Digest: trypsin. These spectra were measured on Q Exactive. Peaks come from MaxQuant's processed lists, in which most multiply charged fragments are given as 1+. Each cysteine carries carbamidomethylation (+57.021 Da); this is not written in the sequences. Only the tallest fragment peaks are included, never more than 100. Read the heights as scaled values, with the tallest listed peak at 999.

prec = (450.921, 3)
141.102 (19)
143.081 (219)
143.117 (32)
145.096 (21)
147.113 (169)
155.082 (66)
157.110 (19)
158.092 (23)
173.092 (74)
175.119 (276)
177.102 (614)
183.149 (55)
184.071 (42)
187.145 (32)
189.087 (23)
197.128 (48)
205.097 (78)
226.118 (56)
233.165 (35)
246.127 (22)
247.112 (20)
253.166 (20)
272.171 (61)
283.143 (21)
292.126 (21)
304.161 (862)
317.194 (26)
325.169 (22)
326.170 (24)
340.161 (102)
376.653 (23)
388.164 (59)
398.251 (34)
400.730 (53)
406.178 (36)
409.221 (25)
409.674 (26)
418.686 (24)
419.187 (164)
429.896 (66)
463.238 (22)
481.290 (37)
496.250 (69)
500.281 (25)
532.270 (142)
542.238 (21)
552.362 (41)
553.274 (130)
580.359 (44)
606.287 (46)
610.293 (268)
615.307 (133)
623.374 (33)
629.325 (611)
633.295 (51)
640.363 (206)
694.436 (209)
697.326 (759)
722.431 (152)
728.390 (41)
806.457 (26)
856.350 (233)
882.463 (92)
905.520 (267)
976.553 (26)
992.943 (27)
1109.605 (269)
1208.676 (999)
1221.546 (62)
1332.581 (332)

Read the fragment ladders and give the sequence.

The precursor at m/z 450.921, charge 3+, has a neutral mass of 1349.741 Da.

y ions, from the C-terminus, starting at water plus a proton (19.018):
y1 175.119: +156.101 = R
y2 304.161: +129.042 = E
y3 419.187: +115.026 = D
y4 532.270: +113.083 = L/I
y5 629.325: +97.055 = P
y6 728.390: +99.065 = V
y8 882.463: +154.073 = possibly G + P
y10 1109.605: +227.142 = possibly A + R, or L/I + N, or Q + V
y11 1208.676: +99.071 = V
MH+ exceeds the last y ion by 142.07, corresponding to a mass that would fit A + A

The b-ion series, read from the N-terminus, with a start of 1.007 (one proton):
b2 143.081: +142.074 = a mass that would fit A + A
b? 722.431: +579.350 = a gap, left open

So far the sequence reads <gap 142.074>V<gap 227.142><gap 154.073>VPLDER, with masses in place of the unread parts. Mass does not tell L from I, so L stands for either.

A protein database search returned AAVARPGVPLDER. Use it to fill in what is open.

Gap 142.074 -> AA (142.074)
Gap 227.142 -> AR (227.138)
Gap 154.073 -> PG (154.074)
Peptide mass: 1349.742 Da (calculated).

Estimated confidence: secure, 99%
Peak annotations: {"1208.676": "y(11)+", "304.161": "y(2)+", "629.325": "y(5)+", "175.119": "y(1)+", "1109.605": "y(10)+", "143.081": "b(2)+", "694.436": "a(8)+", "640.363": "y(12)++", "419.187": "y(3)+", "722.431": "b(8)+", "532.270": "y(4)+", "882.463": "y(8)+", "155.082": "int PG", "197.128": "int VP", "728.390": "y(6)+", "398.251": "int AVAR", "326.170": "int PLD", "158.092": "y(1)-NH3+", "157.110": "y(1)-H2O+"}